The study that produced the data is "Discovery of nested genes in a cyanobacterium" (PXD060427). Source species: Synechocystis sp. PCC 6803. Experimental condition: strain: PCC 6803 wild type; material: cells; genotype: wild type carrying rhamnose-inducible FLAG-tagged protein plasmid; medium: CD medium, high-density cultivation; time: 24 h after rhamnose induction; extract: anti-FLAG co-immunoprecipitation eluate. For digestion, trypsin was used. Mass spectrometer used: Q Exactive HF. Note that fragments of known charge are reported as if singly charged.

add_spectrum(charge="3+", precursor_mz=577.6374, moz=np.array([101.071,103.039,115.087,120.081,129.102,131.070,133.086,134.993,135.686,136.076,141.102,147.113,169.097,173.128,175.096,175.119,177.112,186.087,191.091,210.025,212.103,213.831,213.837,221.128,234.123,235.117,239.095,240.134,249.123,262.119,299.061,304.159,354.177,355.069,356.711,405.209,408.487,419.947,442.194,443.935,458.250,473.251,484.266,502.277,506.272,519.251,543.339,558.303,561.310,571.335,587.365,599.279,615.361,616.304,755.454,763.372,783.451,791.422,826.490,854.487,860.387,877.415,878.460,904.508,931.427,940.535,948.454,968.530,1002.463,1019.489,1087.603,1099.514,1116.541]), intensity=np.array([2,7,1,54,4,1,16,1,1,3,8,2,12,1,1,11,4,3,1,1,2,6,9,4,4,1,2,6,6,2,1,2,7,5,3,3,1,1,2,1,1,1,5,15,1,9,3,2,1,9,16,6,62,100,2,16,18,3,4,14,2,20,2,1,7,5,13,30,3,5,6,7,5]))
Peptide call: RFPTLPAANFPNTER
Confidence: confident
Not ruled out: none found
Chemical formula: C78H119N23O22; Monoisotopic mass: 1729.8900 Da; Error: +0.2 ppm; Cleavages seen: 11 of 14; Order not shown by the fragments: R1-T4
Identified fragments:
mz,ion
120.081,imm(F)
141.102,internal PA-28
169.097,internal PA
175.119,y_1
186.087,internal AN
212.103,internal PN
234.123,internal NF-28
240.134,internal PAA
262.119,internal NF
304.159,y_2
354.177,internal PAAN
356.711,b_6(2+)
405.209,y_3
442.194,internal PNTE
484.266,b_4-18
502.277,b_4
519.251,y_4
558.303,b_10(2+)
587.365,a_5
599.279,y_5-17
615.361,b_5
616.304,y_5
755.454,a_7
763.372,y_6
783.451,b_7
826.490,a_8
854.487,b_8
860.387,y_7-17
877.415,y_7
931.427,y_8-17
940.535,a_9
948.454,y_8
968.530,b_9
1002.463,y_9-17
1019.489,y_9
1099.514,y_10-17
1116.541,y_10